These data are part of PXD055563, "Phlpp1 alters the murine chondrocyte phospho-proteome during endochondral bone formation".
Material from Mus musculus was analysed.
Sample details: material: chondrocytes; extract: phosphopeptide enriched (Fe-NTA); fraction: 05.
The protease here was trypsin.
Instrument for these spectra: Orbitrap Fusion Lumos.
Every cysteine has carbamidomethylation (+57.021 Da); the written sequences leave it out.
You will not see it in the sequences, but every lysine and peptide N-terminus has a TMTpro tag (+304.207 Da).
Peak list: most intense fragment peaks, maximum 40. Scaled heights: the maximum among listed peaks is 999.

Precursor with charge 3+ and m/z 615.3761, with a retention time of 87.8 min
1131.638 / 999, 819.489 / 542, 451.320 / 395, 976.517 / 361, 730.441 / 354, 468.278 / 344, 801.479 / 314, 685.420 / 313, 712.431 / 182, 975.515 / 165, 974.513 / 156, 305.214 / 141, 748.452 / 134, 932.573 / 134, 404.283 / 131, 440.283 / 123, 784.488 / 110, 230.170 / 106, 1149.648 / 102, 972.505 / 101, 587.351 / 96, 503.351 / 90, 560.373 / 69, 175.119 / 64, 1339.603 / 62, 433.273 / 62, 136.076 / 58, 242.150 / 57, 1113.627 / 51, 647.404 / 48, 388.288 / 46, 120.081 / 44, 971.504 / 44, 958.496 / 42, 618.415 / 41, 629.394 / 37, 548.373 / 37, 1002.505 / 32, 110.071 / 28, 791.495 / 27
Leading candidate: VVGSTALQVAYK (prob. 0.99)
Modifications: only the fixed ones
Calculated monoisotopic mass: 1843.1064 Da
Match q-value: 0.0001
Protein match: Collagen alpha-1(IX) chain (Col9a1, Q05722)
Organism: Mus musculus
Neutral mass: 1843.106 Da
Order taken from the database: A10-Y11
Fragment assignments:
1131.638 / 999 "?", 819.489 / 542 "b_6", 451.320 / 395 "y_1", 976.517 / 361 "?", 730.441 / 354 "b_5-18", 468.278 / 344 "?", 801.479 / 314 "b_6-18", 685.420 / 313 "y_3", 712.431 / 182 "?", 975.515 / 165 "?", 974.513 / 156 "?", 305.214 / 141 "whole tag", 748.452 / 134 "b_5", 932.573 / 134 "b_7", 404.283 / 131 "b_1", 440.283 / 123 "?", 784.488 / 110 "y_4", 230.170 / 106 "?", 1149.648 / 102 "?", 972.505 / 101 "?", 587.351 / 96 "?", 503.351 / 90 "b_2", 560.373 / 69 "b_3", 175.119 / 64 "?", 1339.603 / 62 "?", 433.273 / 62 "?", 136.076 / 58 "imm Y", 242.150 / 57 "internal LQ", 1113.627 / 51 "?", 647.404 / 48 "b_4", 388.288 / 46 "?", 120.081 / 44 "?", 971.504 / 44 "?", 958.496 / 42 "?", 618.415 / 41 "?", 629.394 / 37 "b_4-18", 548.373 / 37 "?", 1002.505 / 32 "?", 110.071 / 28 "?", 791.495 / 27 "a_6"